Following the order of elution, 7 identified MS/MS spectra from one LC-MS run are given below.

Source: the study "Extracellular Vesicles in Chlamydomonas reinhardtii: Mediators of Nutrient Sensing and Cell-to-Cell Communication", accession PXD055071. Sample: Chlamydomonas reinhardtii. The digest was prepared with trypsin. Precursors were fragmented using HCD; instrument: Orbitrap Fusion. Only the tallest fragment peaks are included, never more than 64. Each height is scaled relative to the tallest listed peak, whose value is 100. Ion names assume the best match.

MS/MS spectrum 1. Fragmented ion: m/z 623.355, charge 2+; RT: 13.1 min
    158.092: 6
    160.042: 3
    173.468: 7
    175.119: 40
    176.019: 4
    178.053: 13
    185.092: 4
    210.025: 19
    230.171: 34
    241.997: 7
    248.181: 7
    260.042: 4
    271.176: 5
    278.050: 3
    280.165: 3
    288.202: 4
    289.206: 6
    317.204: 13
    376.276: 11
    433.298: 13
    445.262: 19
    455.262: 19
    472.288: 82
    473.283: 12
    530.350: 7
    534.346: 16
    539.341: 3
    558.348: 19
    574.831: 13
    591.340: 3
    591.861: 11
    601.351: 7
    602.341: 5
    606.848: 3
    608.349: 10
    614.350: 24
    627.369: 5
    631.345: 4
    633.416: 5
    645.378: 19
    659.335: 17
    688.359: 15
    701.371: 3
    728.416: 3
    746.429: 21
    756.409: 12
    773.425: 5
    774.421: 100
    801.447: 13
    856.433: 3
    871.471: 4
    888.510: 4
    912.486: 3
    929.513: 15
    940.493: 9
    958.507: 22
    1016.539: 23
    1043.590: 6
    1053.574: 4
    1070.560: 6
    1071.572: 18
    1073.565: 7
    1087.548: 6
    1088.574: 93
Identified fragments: {"b5": 774.421, "y4": 472.288, "y1": 175.119, "cleaved tag": 230.171, "precursor-H2O(2+)": 614.350, "b7": 958.507, "a5": 746.429, "y4-NH3": 455.262, "b4": 645.378, "b2": 445.262, "b3": 558.348, "y6": 688.359, "y8": 929.513, "y7": 801.447, "b1": 317.204, "b5-H2O": 756.409, "b7-H2O": 940.493, "a3": 530.350, "y1-NH3": 158.092, "a1": 289.206, "y2-NH3": 271.176, "b4-H2O": 627.369, "PS internal": 185.092, "b8-H2O": 1053.574, "b6": 871.471, "y2": 288.202, "y8-NH3": 912.486}
Peptide: [TMT6plex]-SQISEPSLR
Confidence in the match: very strong, 99%
Other candidates: none
Calculated monoisotopic mass: 1244.6928 Da

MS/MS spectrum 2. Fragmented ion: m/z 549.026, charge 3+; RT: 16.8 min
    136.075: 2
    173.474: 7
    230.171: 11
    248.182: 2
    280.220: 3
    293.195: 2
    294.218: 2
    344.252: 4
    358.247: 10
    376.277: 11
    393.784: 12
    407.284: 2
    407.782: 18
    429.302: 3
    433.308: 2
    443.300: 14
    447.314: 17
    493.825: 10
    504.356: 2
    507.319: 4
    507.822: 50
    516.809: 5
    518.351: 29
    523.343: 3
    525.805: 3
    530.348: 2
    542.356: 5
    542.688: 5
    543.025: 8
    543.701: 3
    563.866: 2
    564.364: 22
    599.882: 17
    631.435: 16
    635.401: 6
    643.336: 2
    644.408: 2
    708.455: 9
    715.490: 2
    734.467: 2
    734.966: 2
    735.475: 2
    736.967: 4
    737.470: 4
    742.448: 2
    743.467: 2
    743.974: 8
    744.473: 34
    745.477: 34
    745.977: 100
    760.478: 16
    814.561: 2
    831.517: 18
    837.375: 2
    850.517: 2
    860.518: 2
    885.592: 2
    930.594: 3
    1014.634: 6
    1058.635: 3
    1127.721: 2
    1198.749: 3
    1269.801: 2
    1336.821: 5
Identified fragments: {"b5(2+)": 507.822, "y3": 518.351, "b6(2+)": 564.364, "y6": 831.517, "b3(2+)": 407.782, "y2": 447.314, "b7(2+)": 599.882, "y5": 760.478, "y4": 631.435, "b4(2+)": 443.300, "y1": 376.277, "cleaved tag": 230.171, "b2(2+)": 358.247, "precursor-H2O(3+)": 543.025, "b5": 1014.634, "b8(2+)": 635.401, "y8": 1058.635, "b7": 1198.749, "y2-H2O": 429.302, "b4": 885.592, "b6": 1127.721, "b1(2+)": 294.218, "b2": 715.490, "b3": 814.561, "b8": 1269.801}
Peptide: [TMT6plex]-K[TMT6plex]QVAEIAAK[TMT6plex]
Confidence in the match: very strong, 99%
Other candidates: none
Calculated monoisotopic mass: 1644.0543 Da

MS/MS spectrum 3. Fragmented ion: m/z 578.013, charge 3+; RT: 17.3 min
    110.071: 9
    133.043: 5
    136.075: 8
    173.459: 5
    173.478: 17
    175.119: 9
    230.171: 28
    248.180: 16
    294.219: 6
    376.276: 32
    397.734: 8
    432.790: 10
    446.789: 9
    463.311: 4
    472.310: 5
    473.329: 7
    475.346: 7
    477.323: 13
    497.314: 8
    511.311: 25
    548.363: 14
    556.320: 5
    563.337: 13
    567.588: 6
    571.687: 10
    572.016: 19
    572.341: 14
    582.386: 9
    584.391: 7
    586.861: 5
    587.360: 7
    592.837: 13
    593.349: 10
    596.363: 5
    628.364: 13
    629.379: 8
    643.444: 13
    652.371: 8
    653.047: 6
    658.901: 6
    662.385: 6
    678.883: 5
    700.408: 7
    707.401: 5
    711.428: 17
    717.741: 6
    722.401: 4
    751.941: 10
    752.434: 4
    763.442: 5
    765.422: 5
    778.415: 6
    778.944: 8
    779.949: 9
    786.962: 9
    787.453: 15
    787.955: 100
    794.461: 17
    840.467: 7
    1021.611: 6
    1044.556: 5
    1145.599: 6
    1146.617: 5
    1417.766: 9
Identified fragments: {"y1": 376.276, "cleaved tag": 230.171, "b5(2+)": 511.311, "precursor-H2O(3+)": 572.016, "y4": 711.428, "y3": 548.363, "precursor-NH3(3+)": 572.341, "y2": 477.323, "b7(2+)": 628.364, "b6(2+)": 592.837, "b4(2+)": 446.789, "imm. Y": 136.075, "y5": 840.467, "b5": 1021.611, "y8": 1145.599, "b1(2+)": 294.219, "b8(2+)": 678.883, "y7": 1044.556}
Peptide: [TMT6plex]-K[TMT6plex]TGFEYATK[TMT6plex]
Confidence in the match: very strong, 99%
Other candidates: none
Calculated monoisotopic mass: 1731.0176 Da

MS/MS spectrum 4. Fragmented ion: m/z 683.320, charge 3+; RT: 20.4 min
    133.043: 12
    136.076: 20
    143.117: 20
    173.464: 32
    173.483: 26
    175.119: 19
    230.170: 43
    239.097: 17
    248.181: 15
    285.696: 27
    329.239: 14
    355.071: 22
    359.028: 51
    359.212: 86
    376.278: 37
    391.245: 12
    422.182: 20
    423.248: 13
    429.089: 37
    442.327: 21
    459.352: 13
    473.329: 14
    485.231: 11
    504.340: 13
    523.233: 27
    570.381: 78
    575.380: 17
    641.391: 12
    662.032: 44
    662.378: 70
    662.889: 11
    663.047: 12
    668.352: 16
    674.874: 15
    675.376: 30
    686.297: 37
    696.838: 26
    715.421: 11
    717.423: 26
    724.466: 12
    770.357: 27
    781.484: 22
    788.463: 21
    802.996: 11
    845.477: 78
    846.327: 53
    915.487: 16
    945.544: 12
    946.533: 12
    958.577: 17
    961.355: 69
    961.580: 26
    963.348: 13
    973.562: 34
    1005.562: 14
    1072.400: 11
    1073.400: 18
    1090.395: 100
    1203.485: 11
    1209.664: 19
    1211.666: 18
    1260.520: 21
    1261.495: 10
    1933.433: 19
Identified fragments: {"y8": 1090.395, "b6": 845.477, "b3": 570.381, "y7": 961.355, "y6": 846.327, "cleaved tag": 230.170, "y5": 686.297, "y4": 523.233, "b4": 717.423, "b6-CH4SO": 781.484, "y10": 1260.520, "b5": 788.463, "b2": 442.327, "y3": 422.182, "imm. Y": 136.076, "y1": 175.119, "b7": 958.577, "b1": 329.239, "imm. C(cam)": 133.043, "y8-H2O": 1072.400, "y9": 1203.485}
Peptide: [TMT6plex]-VLQM[Oxidation]AGIEDC[Carbamidomethyl]YTC[Carbamidomethyl]SR
Confidence in the match: very strong, 99%
Other candidates: none
Calculated monoisotopic mass: 2046.9376 Da

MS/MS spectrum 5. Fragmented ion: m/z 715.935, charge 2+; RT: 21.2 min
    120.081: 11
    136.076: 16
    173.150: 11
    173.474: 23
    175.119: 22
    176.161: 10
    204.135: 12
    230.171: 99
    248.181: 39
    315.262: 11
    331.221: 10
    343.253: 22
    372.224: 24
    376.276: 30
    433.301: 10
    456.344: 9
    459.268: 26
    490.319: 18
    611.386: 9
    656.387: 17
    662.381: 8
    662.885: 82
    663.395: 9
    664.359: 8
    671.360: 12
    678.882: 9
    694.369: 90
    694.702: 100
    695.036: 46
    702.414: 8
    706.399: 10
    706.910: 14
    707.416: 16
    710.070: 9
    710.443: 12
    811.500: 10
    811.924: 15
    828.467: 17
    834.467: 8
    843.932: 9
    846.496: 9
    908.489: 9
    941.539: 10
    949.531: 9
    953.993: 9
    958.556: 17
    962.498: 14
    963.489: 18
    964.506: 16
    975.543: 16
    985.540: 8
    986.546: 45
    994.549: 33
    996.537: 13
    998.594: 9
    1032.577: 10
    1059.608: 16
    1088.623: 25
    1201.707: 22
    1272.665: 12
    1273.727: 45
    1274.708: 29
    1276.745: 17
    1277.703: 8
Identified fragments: {"cleaved tag": 230.171, "y1": 376.276, "y7": 1088.623, "b1": 343.253, "y2": 490.319, "y5-H2O": 828.467, "precursor-NH3(2+)": 707.416, "y6": 975.543, "a1": 315.262, "b6": 941.539, "y5": 846.496, "b2": 456.344}
Peptide: [TMT6plex]-LLELQDNK[TMT6plex]
Confidence in the match: strong, 90%
Other candidates: none
Calculated monoisotopic mass: 1429.8546 Da

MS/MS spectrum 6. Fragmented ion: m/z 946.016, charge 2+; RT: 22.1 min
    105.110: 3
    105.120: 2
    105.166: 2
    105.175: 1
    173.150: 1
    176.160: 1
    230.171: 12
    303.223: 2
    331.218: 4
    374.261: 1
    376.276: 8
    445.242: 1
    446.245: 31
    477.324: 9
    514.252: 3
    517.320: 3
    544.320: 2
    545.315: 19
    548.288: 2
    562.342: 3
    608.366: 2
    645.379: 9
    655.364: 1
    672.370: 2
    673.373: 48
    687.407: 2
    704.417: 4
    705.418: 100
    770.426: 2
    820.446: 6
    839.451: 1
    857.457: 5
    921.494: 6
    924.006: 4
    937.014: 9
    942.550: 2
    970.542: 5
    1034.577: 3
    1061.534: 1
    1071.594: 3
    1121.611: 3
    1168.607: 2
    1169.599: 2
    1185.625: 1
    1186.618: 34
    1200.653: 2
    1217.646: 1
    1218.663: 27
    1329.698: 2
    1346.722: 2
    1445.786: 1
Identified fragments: {"y4": 705.418, "b4": 673.373, "b9": 1186.618, "b2": 446.245, "y9": 1218.663, "b3": 545.315, "cleaved tag": 230.171, "a4": 645.379, "precursor-H2O(2+)": 937.014, "y2": 477.324, "y1": 376.276, "y6": 921.494, "y5": 820.446, "b6": 857.457, "b7": 970.542, "b1": 331.218, "a3": 517.320, "b8": 1071.594, "y7": 1034.577, "PSLTD internal": 514.252, "y8": 1121.611, "b9-NH3": 1169.599, "y10-NH3": 1329.698, "b9-H2O": 1168.607, "a7": 942.550, "y4-H2O": 687.407, "y10": 1346.722, "y9-H2O": 1200.653, "y3": 608.366, "a1": 303.223, "b5": 770.426, "b4-H2O": 655.364, "y11": 1445.786, "b6-H2O": 839.451}
Peptide: [TMT6plex]-TDVQPSLTDPMTK[TMT6plex]
Confidence in the match: very strong, 99%
Other candidates: none
Calculated monoisotopic mass: 1890.0174 Da

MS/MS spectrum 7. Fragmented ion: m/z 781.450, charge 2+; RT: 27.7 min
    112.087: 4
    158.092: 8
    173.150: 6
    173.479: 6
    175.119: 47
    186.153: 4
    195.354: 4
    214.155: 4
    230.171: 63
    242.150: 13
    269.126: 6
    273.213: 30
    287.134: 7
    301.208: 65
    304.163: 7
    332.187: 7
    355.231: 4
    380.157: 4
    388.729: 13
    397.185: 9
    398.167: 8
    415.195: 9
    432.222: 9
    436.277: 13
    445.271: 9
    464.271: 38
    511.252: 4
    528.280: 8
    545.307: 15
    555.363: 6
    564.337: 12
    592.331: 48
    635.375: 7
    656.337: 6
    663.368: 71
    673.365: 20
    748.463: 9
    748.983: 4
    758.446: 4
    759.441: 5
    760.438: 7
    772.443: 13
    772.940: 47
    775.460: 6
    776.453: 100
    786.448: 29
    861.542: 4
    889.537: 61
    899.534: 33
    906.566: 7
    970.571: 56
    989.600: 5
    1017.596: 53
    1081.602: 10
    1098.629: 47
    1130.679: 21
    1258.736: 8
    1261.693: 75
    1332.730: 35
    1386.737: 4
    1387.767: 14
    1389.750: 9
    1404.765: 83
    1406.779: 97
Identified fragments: {"b5": 776.453, "y10": 1261.693, "b4": 663.368, "b1": 301.208, "cleaved tag": 230.171, "b6": 889.537, "y8": 970.571, "b7": 1017.596, "b3": 592.331, "y9": 1098.629, "y1": 175.119, "precursor-NH3(2+)": 772.940, "b2": 464.271, "y7": 899.534, "a1": 273.213, "y6": 786.448, "b8": 1130.679, "y5": 673.365, "y4": 545.307, "a2": 436.277, "LQ internal": 242.150, "precursor-H2O(2+)": 772.443, "a3": 564.337, "y9-NH3": 1081.602, "y3-NH3": 415.195, "y3": 432.222, "b9": 1258.736, "y1-NH3": 158.092, "y4-NH3": 528.280, "y2-NH3": 287.134, "a4": 635.375, "y2": 304.163, "y5-NH3": 656.337, "a7": 989.600, "a6": 861.542, "imm. R-NH3": 112.087, "b5-H2O": 758.446, "LQ-CO internal": 214.155}
Peptide: [TMT6plex]-AYQALLQLQER
Confidence in the match: very strong, 99%
Other candidates: none
Calculated monoisotopic mass: 1560.8827 Da